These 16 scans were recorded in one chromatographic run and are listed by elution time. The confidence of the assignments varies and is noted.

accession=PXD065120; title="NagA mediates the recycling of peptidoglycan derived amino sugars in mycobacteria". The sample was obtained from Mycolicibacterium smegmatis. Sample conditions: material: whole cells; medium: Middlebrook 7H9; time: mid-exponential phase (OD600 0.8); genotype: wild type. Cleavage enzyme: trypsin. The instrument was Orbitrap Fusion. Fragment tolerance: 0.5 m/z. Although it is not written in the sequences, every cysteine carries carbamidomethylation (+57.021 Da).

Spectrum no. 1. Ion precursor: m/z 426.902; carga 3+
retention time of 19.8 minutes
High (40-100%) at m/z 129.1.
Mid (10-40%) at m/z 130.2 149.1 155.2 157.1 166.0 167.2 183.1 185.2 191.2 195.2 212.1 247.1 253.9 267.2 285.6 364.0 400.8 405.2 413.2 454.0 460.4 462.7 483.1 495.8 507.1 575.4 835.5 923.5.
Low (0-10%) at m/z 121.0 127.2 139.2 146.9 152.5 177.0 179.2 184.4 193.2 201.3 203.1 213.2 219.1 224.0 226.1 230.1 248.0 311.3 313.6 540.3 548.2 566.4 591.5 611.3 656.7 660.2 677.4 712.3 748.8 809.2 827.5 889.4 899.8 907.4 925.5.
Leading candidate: GVAKPNHDSVVR, 99%
Peak annotations: 460.4 [y4], 575.4 [y5], 712.3 [y6], 923.5 [y8], 462.7 [y8 2+], 611.3 [y11 2+], 157.1 [b2], 454.0 [b9 2+], 139.2 [b2-H2O], 889.4 [b9-NH3], 129.1 [a2]

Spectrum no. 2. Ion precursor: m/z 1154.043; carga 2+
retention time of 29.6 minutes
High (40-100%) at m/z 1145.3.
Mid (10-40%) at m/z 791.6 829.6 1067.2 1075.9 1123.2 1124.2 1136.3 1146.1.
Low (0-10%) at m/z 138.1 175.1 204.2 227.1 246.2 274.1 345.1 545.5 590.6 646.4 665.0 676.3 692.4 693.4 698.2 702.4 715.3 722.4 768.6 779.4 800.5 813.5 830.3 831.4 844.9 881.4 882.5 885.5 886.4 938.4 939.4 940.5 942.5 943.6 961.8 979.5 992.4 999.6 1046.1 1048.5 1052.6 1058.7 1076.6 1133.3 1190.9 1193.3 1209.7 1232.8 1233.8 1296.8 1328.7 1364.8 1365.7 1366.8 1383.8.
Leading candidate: SYQLTDRDTEREHMAEAVR, 99%
Peak annotations: 175.1 [y1], 345.1 [y3], 545.5 [y5], 676.3 [y6], 813.5 [y7], 942.5 [y8], 1328.7 [y11], 665.0 [y11 2+], 722.4 [y12 2+], 800.5 [y13 2+], 979.5 [b8], 1365.7 [b11], 1067.2 [b18 2+], 791.6 [y13-H2O 2+], 1052.6 [a9], 1145.3 [prec-H2O 2+], 943.6 [y8 M+1], 1366.8 [b11 M+1]

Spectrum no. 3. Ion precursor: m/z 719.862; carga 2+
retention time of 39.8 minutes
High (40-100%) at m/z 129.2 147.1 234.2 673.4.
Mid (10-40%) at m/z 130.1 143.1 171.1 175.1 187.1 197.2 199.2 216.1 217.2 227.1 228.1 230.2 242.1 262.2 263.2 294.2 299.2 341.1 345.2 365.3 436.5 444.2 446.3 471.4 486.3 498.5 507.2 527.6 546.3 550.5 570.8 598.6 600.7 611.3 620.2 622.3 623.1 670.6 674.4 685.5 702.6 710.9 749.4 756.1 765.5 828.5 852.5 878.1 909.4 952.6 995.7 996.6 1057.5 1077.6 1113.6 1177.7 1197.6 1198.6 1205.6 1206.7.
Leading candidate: AAVSDIRDFTESK, 99%
Peak annotations: 147.1 [y1], 234.2 [y2], 611.3 [y5], 995.7 [y8], 498.5 [y8 2+], 1197.6 [y10], 143.1 [b2], 242.1 [b3], 444.2 [b5], 828.5 [b8], 1205.6 [b11], 129.2 [y1-H2O], 216.1 [y2-H2O], 345.2 [y3-H2O], 446.3 [y4-H2O], 710.9 [prec-H2O 2+], 996.6 [y8 M+1], 1198.6 [y10 M+1], 1206.7 [b11 M+1]

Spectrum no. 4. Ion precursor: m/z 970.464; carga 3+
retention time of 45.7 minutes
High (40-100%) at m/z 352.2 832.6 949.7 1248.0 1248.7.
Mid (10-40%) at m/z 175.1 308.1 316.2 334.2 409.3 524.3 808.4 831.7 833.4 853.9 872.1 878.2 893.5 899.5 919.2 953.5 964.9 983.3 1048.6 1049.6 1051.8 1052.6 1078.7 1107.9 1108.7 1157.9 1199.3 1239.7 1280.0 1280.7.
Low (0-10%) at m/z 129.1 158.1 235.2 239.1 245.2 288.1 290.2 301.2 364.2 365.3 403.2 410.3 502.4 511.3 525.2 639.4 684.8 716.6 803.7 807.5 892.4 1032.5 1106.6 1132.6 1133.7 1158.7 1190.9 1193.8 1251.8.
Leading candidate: LTHPM[Oxidation]VLHEGDTHYRPIAWDDAYR, 90%
Peak annotations: 175.1 [y1], 409.3 [y3], 524.3 [y4], 639.4 [y5], 1106.6 [y9], 832.6 [y13 2+], 983.3 [y16 2+], 1051.8 [y17 2+], 1107.9 [y18 2+], 1157.9 [y19 2+], 1280.0 [y21 2+], 853.9 [y21 3+], 899.5 [y22 3+], 352.2 [b3], 808.4 [b7], 1193.8 [b20 2+], 158.1 [y1-NH3], 807.5 [y6-H2O], 334.2 [b3-H2O], 410.3 [y3 M+1]

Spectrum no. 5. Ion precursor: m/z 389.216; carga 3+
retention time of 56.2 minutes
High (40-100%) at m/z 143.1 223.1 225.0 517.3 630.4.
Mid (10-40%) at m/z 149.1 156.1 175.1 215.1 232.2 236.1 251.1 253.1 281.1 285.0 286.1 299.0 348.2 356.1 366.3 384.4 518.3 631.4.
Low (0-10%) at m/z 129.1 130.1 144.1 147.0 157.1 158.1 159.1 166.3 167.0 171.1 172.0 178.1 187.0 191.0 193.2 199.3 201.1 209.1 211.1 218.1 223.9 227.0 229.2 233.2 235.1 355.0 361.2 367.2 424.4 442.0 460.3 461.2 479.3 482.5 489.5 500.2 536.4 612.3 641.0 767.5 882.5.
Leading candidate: GLLDHLGVEGR, 99%
Peak annotations: 175.1 [y1], 232.2 [y2], 361.2 [y3], 460.3 [y4], 517.3 [y5], 630.4 [y6], 767.5 [y7], 384.4 [y7 2+], 882.5 [y8], 171.1 [b2], 536.4 [b5], 158.1 [y1-NH3], 215.1 [y2-NH3], 500.2 [y5-NH3], 143.1 [a2], 518.3 [y5 M+1], 631.4 [y6 M+1]

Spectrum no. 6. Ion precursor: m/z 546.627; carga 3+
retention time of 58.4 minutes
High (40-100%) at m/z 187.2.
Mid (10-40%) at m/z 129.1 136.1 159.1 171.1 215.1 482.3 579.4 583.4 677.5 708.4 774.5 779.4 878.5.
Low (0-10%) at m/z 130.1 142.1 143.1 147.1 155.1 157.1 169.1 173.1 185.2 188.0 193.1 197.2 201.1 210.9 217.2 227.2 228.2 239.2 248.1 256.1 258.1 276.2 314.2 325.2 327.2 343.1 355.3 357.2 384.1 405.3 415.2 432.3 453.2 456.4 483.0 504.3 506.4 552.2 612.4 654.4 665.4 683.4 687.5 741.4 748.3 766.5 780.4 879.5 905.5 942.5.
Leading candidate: THVDVLTMSATPIPR, 99%
Peak annotations: 482.3 [y4], 583.4 [y5], 654.4 [y6], 741.4 [y7], 239.2 [b2], 453.2 [b4], 552.2 [b5], 665.4 [b6], 766.5 [b7], 157.1 [y1-H2O]

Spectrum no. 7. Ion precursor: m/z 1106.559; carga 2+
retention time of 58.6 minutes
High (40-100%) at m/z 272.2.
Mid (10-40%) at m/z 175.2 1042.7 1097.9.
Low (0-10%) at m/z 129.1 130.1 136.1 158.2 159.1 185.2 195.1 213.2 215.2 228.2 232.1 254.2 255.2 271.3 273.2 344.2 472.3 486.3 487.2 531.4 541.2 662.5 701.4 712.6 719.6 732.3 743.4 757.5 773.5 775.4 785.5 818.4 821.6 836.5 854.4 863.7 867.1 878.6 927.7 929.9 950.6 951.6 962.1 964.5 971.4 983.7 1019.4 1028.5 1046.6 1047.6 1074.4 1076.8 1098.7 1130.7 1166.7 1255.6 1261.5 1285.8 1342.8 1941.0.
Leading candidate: TRLDRWETELNSAVPGDPR, 90%
Peak annotations: 175.2 [y1], 272.2 [y2], 541.2 [y5], 486.3 [b4], 971.4 [b17 2+], 158.2 [y1-NH3], 254.2 [y2-H2O], 962.1 [b17-H2O 2+], 1097.9 [prec-H2O 2+], 487.2 [b4 M+1]

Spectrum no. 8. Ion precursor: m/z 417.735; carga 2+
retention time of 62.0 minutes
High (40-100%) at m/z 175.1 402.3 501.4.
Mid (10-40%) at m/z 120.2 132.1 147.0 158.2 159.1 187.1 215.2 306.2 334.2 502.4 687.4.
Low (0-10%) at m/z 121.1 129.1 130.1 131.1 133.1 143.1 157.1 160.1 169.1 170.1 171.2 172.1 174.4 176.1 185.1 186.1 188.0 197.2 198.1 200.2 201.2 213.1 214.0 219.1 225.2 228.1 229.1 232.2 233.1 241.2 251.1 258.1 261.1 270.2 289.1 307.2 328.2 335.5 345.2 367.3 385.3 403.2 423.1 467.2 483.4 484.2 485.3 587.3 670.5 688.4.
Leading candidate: FWVGIGR, 99%
Peak annotations: 175.1 [y1], 232.2 [y2], 345.2 [y3], 402.3 [y4], 501.4 [y5], 687.4 [y6], 334.2 [b2], 157.1 [y1-H2O], 158.2 [y1-NH3], 215.2 [y2-NH3], 328.2 [y3-NH3], 385.3 [y4-NH3], 306.2 [a2], 159.1 [Imm-W], 403.2 [y4 M+1], 502.4 [y5 M+1], 688.4 [y6 M+1]

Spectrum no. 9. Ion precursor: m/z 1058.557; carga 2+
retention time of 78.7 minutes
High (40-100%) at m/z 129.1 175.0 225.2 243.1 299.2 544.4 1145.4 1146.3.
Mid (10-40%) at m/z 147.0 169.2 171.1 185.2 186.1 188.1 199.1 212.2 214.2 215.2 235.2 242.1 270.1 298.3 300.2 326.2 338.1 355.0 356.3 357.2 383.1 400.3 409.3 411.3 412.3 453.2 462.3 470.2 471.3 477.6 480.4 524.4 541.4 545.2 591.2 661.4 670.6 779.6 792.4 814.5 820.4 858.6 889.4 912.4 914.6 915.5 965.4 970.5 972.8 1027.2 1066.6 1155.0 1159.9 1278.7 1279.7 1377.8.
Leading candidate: LGQLEPTVLVTADGYHFAGK, 99%
Peak annotations: 147.0 [y1], 965.4 [y9], 1066.6 [y10], 1278.7 [y12], 1377.8 [y13], 171.1 [b2], 299.2 [b3], 541.4 [b5], 129.1 [y1-H2O], 524.4 [b5-NH3], 820.4 [b8-H2O], 779.6 [y7 or y15-H2O 2+], 1279.7 [y12 M+1]

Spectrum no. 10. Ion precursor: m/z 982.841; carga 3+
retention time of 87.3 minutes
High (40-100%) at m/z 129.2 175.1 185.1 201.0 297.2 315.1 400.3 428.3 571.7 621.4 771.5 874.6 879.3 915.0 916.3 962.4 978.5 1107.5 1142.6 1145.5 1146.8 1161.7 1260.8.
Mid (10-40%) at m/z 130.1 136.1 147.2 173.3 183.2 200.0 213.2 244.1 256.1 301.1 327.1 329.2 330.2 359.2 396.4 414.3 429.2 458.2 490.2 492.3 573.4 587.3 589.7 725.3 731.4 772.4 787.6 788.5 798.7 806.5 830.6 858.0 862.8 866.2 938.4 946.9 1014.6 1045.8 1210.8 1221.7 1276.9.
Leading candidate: ISAGVVVDDGSDIGGGASIMGTLSGGGKEVIK, 90%
Peak annotations: 147.2 [y1], 359.2 [y3], 787.6 [y8], 874.6 [y9], 1145.5 [y12], 1276.9 [y13], 1210.8 [y26 2+], 201.0 [b2], 329.2 [b4], 428.3 [b5], 244.1 [a3], 916.3 [y30 3+ or y20 2+]

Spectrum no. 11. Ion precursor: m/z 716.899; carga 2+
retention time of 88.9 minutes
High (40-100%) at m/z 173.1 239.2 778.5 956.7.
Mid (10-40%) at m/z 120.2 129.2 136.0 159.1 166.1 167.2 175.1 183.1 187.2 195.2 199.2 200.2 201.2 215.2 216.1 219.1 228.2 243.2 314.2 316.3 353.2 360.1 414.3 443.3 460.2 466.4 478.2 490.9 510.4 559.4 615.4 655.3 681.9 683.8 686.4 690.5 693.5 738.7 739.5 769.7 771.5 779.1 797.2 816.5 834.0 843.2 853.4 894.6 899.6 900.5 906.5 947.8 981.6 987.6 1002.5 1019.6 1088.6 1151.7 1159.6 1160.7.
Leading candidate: TLAGAIAAAGYALGGR, 90%
Peak annotations: 175.1 [y1], 693.5 [y7], 906.5 [y10], 1019.6 [y11], 215.2 [b2], 414.3 [b5], 187.2 [a2], 136.0 [Imm-Y]

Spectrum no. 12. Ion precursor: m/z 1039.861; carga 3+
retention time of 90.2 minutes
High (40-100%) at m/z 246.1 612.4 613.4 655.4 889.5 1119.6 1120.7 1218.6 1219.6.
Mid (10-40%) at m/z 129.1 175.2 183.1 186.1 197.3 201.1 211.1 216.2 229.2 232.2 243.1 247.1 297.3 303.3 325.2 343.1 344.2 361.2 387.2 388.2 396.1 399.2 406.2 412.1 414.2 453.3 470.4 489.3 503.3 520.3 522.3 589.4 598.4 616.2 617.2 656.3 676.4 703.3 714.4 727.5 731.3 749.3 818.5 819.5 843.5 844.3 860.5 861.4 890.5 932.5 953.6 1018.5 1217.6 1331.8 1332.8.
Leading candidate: VFAGSSTATAPVTNPATGAVTGEVALASVEDAR, 60%; alternatively anything else, 40%
Peak annotations: 175.2 [y1], 246.1 [y2], 361.2 [y3], 589.4 [y5], 676.4 [y6], 860.5 [y8], 343.1 [y3-H2O], 703.3 [b8-H2O], 229.2 [b2-H2O or y2-NH3]

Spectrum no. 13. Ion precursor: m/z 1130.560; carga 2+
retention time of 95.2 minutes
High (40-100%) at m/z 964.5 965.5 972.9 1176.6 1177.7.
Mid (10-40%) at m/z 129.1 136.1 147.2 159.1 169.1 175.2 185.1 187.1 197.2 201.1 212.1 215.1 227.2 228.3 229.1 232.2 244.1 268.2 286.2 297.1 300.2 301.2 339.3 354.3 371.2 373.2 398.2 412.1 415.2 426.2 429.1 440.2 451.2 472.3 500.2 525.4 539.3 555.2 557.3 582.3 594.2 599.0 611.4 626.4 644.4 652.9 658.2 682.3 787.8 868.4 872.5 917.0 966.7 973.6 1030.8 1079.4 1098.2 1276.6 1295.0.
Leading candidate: EVAEASGLDLVPDPGGAAFYGPK, 98%
Peak annotations: 147.2 [y1], 244.1 [y2], 611.4 [y5], 682.3 [y6], 964.5 [y10], 1079.4 [y11], 1176.6 [y12], 300.2 [b3], 429.1 [b4], 500.2 [b5], 644.4 [b7], 872.5 [b9], 129.1 [y1-H2O], 227.2 [y2-NH3], 594.2 [y5-NH3], 626.4 [b7-H2O], 201.1 [a2], 472.3 [a5], 136.1 [Imm-Y], 965.5 [y10 M+1], 1177.7 [y12 M+1]

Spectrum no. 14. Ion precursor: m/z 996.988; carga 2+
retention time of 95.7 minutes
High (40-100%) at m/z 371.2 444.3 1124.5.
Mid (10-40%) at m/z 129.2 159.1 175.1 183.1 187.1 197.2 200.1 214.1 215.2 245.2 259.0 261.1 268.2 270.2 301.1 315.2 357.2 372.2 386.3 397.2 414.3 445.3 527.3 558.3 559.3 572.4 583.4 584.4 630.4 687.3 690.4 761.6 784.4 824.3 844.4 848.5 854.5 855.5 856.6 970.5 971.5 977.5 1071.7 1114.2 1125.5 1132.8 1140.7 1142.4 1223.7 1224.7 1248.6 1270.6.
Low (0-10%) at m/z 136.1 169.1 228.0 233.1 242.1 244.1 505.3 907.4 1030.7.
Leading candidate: LTAQLNEVFESAMDPATR, 99%
Peak annotations: 175.1 [y1], 444.3 [y4], 690.4 [y6], 761.6 [y7], 848.5 [y8], 977.5 [y9], 1124.5 [y10], 1223.7 [y11], 854.5 [y15 2+], 215.2 [b2], 414.3 [b4], 527.3 [b5], 197.2 [b2-H2O], 268.2 [b3-H2O], 397.2 [b4-NH3], 187.1 [a2], 386.3 [a4], 445.3 [y4 M+1], 1125.5 [y10 M+1], 1224.7 [y11 M+1]

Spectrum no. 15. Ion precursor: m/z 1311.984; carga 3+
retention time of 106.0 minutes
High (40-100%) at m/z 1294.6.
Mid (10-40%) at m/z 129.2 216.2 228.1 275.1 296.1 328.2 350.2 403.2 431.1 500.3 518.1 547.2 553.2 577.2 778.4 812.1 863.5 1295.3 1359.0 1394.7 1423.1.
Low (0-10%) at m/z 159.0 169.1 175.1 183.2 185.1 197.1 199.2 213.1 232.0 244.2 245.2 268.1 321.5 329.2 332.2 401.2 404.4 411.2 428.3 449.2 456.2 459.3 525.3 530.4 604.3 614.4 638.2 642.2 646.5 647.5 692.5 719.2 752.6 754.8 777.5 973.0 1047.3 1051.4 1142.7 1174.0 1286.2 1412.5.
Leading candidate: EYGVSQMPVVGAEPPVMAGEVAGSVSERELLSAVFEGR, 60%; alternatively anything else, 40%
Peak annotations: 175.1 [y1], 232.0 [y2], 1294.6 [y25 2+], 863.5 [y25 3+], 1359.0 [y26 2+], 1394.7 [y27 2+], 1423.1 [y28 2+], 350.2 [b3], 449.2 [b4], 275.1 [b2-H2O], 332.2 [b3-H2O], 431.1 [b4-H2O], 518.1 [b5-H2O]

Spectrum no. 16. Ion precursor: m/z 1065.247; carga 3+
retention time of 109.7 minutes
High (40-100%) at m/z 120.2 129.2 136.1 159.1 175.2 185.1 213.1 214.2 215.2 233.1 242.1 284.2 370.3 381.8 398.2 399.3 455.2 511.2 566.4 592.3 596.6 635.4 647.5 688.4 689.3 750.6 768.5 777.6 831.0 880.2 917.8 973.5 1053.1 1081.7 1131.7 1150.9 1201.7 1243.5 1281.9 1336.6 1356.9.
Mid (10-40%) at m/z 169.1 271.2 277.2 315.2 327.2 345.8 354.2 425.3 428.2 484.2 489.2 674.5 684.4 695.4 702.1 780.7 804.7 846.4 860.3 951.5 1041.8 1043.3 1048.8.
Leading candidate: IQQILLPTLLDWLSDTPDPDAGLLAYRR, 90%
Peak annotations: 175.2 [y1], 1131.7 [y10], 780.7 [y14 2+], 973.5 [y17 2+], 1243.5 [y22 2+], 242.1 [b2], 370.3 [b3], 596.6 [b5], 214.2 [a2], 136.1 [Imm-Y], 159.1 [Imm-W]